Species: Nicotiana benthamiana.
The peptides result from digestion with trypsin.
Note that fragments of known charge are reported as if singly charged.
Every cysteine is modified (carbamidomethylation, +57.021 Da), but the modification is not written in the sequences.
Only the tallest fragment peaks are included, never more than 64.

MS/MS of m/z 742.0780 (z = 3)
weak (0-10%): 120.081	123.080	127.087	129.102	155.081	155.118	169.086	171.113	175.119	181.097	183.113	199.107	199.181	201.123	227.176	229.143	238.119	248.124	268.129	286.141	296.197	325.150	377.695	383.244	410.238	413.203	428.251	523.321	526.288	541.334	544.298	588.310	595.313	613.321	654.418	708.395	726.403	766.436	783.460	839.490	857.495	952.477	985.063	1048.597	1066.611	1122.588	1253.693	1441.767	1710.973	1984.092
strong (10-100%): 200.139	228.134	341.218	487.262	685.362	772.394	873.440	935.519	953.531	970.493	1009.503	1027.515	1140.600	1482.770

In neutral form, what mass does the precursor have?
Result 2223.212 Da; calc: (m/z − 1.00728) × 3.

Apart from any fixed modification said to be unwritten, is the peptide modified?
None to report.

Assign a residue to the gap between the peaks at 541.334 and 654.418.
The residue mass of leucine or isoleucine (L/I) is 113.084, which matches the gap of 113.084.

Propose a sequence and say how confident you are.
NLLSLIESTLLGPTSPTPSQR
P(correct): 99%
Next best: none close

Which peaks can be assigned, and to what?
GP-CO internal	127.087
GP internal	155.081
LG internal	171.113
y1	175.119
PT-H2O internal	181.097
LS-H2O internal	183.113
PT internal	199.107
LL-CO internal	199.181
a2	200.139
LS internal	201.123
LL internal	227.176
b2	228.134
PTS-H2O internal	268.129
PTS internal	286.141
b3	341.218
y7-H2O^2	377.695
b4-H2O	410.238
b4	428.251
y4	487.262
b5-H2O	523.321
b5	541.334
y5	588.310
b6	654.418
y6	685.362
b7-NH3	766.436
y7	772.394
b7	783.460
y8	873.440
y9-H2O	952.477
b9-H2O	953.531
y9	970.493
y10-H2O	1009.503
y10	1027.515
b10-H2O	1066.611
y11-H2O	1122.588
y11	1140.600
y12	1253.693
y14	1441.767

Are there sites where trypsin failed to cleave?
No, none.